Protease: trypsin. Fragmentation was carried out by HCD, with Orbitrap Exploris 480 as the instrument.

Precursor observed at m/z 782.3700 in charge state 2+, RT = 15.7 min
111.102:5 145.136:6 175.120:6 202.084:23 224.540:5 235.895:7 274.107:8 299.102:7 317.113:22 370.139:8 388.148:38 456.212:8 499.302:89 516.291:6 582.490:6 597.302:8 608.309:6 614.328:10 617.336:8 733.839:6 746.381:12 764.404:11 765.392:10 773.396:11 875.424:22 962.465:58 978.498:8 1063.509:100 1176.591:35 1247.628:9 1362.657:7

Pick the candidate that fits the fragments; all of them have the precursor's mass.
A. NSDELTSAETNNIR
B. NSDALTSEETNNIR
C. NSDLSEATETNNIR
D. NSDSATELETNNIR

Chosen: B (NSDALTSEETNNIR). The counts of b and y ions that match are 8 for A, 13 for B, 8 for C and 8 for D.

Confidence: very high
Peaks accounted for: 175.120 is y1 | 516.291 is y4 | 617.336 is y5 | 746.381 is y6 | 875.424 is y7 | 962.465 is y8 | 1063.509 is y9 | 1176.591 is y10 | 1247.628 is y11 | 1362.657 is y12 | 202.084 is b2 | 317.113 is b3 | 388.148 is b4 | 299.102 is b3-H2O | 370.139 is b4-H2O | 274.107 is SDA internal